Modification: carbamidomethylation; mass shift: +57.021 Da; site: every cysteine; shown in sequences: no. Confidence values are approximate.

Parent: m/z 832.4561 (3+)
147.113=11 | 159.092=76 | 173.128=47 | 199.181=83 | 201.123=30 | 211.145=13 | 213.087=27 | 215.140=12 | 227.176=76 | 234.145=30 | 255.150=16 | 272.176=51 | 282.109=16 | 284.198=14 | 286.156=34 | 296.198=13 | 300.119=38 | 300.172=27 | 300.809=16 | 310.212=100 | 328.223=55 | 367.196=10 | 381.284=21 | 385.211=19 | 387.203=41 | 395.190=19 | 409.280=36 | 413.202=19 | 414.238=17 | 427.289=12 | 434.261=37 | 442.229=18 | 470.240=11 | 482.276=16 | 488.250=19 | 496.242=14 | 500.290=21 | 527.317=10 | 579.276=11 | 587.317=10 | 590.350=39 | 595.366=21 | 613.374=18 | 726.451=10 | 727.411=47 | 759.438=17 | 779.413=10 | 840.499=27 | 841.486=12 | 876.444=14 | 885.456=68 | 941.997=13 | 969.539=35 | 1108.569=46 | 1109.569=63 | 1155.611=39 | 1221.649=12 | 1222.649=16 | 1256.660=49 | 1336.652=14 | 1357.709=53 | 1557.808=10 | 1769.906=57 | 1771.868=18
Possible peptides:
1) LLTVWLPDSLTTWEIHGVSLSK (prob. 99%)
Modified residues: none | Molecular formula: C117H183N27O33 | Precursor error: -0.3 ppm | Intensity explained: 76% | Backbone bonds with an ion: 16 of 21 | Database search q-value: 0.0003
Fragment annotation: 147.113 = y1, 159.092 = immonium W, 173.128 = internal TV-CO, 199.181 = a2, 201.123 = internal TV, 211.145 = internal LP, 213.087 = internal PD, 215.140 = internal LT, 227.176 = b2, 234.145 = y2, 272.176 = internal WL-CO, 282.109 = internal PDS-H2O, 286.156 = internal VW, 300.119 = internal PDS, 300.172 = internal WL, 310.212 = b3-H2O, 328.223 = b3, 387.203 = internal TVW, 409.280 = b4-H2O, 413.202 = internal LPDS, 427.289 = b4, 434.261 = y4, 500.290 = internal LTVW, 590.350 = y6, 595.366 = b5-H2O, 613.374 = b5, 726.451 = b6, 727.411 = y7, 779.413 = y14++, 840.499 = y8, 876.444 = y16-H2O++, 885.456 = y16++, 941.997 = y17++, 969.539 = y9, 1155.611 = y10, 1256.660 = y11, 1357.709 = y12, 1557.808 = y14, 1769.906 = y16

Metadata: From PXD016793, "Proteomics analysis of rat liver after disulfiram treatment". Sample organism: Rattus norvegicus. Sample details: strain: Sprague-Dawley; material: liver; treatment: disulfiram; dose: 100 mg/kg body weight; medium: standard diet; time: 12 weeks. Digestion protease: trypsin. Recorded with HCD fragmentation (instrument: Q Exactive).